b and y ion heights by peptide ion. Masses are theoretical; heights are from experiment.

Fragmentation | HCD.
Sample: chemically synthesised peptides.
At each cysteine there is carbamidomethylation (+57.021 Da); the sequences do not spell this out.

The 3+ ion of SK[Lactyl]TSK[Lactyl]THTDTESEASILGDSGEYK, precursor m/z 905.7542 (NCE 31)
147.11   7 <y1>
288.16   42 <b2>
310.18   20 <y2>
389.20   20 <b3>
439.22   3 <y3>
476.24   1 <b4>
496.24   12 <y4>
565.77   5 <b9++>
583.27   33 <y5>
676.35   1 <b5>
680.82   12 <b11++>
698.30   14 <y6>
724.33   17 <b12++>
755.32   100 <y7>
777.40   1 <b6>
788.85   8 <b13++>
793.37   3 <y15++>
824.37   9 <b14++>
867.89   6 <b15++>
868.40   81 <y8>
901.40   2 <y17++>
914.46   1 <b7>
969.93   5 <y18++>
981.49   15 <y9>
1015.51   1 <b8>
1068.52   25 <y10>
1130.53   5 <b9>
1139.56   16 <y11>
1214.55   8 <y22++>
1231.58   3 <b10>
1268.60   4 <y12>
1285.07   1 <b23++>
1355.63   8 <y13>
1360.62   12 <b11>
1484.68   2 <y14>
1576.70   1 <b13>
1585.72   3 <y15>
1700.75   2 <y16>
1734.77   2 <b15>
1801.80   1 <y17>

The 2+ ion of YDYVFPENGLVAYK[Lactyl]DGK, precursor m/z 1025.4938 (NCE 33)
147.11   5 <y1>
204.13   10 <y2>
279.10   66 <b2>
319.16   17 <y3>
442.16   79 <b3>
519.28   23 <y4>
541.23   10 <b4>
681.85   10 <y12++>
682.34   36 <y5>
688.30   3 <b5>
753.38   55 <y6>
755.38   7 <y13++>
852.45   28 <y7>
965.53   6 <y8>
1022.55   16 <y9>
1136.59   18 <y10>
1265.64   9 <y11>
1362.69   100 <y12>
1509.76   26 <y13>
1608.83   3 <y14>

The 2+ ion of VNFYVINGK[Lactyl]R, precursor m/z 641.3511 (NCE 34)
175.12   32 <y1>
214.12   83 <b2>
361.19   32 <b3>
375.24   2 <y2>
432.26   14 <y3>
524.25   9 <b4>
546.30   42 <y4>
659.38   97 <y5>
758.45   100 <y6>
921.52   82 <y7>
1068.58   66 <y8>
1182.63   11 <y9>

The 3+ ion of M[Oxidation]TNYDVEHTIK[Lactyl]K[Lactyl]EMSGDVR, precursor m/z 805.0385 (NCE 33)
175.12   16 <y1>
249.09   29 <b2>
274.19   100 <y2>
363.13   8 <b3>
389.21   2 <y3>
446.24   8 <y4>
497.24   2 <y8++>
503.70   2 <b8++>
526.20   3 <b4>
533.27   24 <y5>
554.22   3 <b9++>
597.30   4 <y9++>
641.22   2 <b5>
664.31   30 <y6>
772.89   11 <y12++>
793.35   40 <y7>
837.41   3 <y13++>
886.95   5 <y14++>
944.46   10 <y15++>
993.47   38 <y8>
1006.39   1 <b8>
1025.99   10 <y16++>
1083.01   14 <y17++>
1107.44   2 <b9>
1133.54   6 <y18++>
1193.58   38 <y9>
1220.53   4 <b10>
1306.67   17 <y10>
1407.71   22 <y11>
1420.64   6 <b11>
1544.77   8 <y12>
1673.82   3 <y13>

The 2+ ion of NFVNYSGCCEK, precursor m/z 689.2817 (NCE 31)
147.11   17 <y1>
262.12   100 <b2>
276.16   4 <y2>
361.19   56 <b3>
436.19   19 <y3>
475.23   12 <b4>
596.22   6 <y4>
638.29   1 <b5>
653.24   34 <y5>
740.27   59 <y6>
782.35   1 <b7>
903.33   53 <y7>
1017.38   78 <y8>
1116.44   58 <y9>